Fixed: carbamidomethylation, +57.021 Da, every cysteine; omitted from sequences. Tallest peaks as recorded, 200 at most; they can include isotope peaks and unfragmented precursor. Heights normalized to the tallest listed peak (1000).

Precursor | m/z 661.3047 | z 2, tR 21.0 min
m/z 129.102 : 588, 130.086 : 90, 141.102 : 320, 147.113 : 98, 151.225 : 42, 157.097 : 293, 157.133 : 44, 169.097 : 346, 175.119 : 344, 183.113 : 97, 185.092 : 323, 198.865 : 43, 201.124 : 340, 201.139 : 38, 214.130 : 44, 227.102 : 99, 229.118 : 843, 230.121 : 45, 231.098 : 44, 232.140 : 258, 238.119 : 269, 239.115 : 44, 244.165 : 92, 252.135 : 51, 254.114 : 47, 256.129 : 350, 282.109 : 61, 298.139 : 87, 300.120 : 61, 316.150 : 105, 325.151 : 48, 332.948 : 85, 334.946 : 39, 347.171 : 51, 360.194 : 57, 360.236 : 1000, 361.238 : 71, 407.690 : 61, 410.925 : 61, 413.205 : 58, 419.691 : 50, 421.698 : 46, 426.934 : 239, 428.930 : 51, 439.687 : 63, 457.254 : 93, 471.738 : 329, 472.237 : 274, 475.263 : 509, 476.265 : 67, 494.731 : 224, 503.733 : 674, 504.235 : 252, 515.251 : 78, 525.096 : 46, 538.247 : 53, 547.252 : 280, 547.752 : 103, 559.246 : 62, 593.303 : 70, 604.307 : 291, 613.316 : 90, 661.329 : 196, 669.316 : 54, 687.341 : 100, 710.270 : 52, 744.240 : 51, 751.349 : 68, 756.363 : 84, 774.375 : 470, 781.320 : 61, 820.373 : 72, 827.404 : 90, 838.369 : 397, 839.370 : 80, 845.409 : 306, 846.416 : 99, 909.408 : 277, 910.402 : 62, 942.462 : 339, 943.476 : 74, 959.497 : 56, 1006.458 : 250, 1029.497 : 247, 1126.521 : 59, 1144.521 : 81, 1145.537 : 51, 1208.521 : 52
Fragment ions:
360.236  y3+
229.118  b2+
503.733  y9++
129.102  y1-H2O+
475.263  y4+
774.375  y7-CH4SO+
838.369  y7+
256.129  int(SPA)
169.097  int(PA)
201.124  a2+
942.462  y9-CH4SO+
471.738  y9-CH4SO++
185.092  int(SP)
141.102  int(PA-CO)
845.409  y8-CH4SO+
157.097  int(SP-CO)
604.307  y5+
547.252  y10++
909.408  y8+
472.237  y9-CH4SO++ isotope
238.119  int(SPA-H2O)
504.235  y9++ isotope
1006.458  y9+
1029.497  y10-CH4SO+
494.731  y9-H2O++
316.150  b3+
547.752  y10++ isotope
687.341  y6-CH4SO+
846.416  y8-CH4SO+ isotope
147.113  y1+
457.254  y4-H2O+
130.086  y1-NH3+
298.139  b3-H2O+
1144.521  y11-CH4SO+
839.370  y7+ isotope
515.251  y10-CH4SO++
820.373  y7-H2O+
361.238  y3+ isotope
751.349  y6+
476.265  y4+ isotope
300.120  int(DSP)
282.109  int(DSP-H2O)
413.205  b4+
538.247  y10-H2O++
1208.521  y11+
419.691  y7++
230.121  b2+ isotope
214.130  int(GR)
Peptide: IDSPASM(+15.99)EN(+0.98)GRK (0.99)
PTMs: oxidation on M7 and deamidation on N9; Intensity explained: 78%; Protein match: DUF1565 domain-containing protein (TDE_2210, Q73KK8); Protein's organism: Treponema denticola; Stretches of unproven order: G10-R11

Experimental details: Organism of origin: Treponema denticola ATCC 35405. Conditions of this sample: strain: ATCC 35405. The protease here was trypsin. Data were collected with HCD fragmentation on Q Exactive.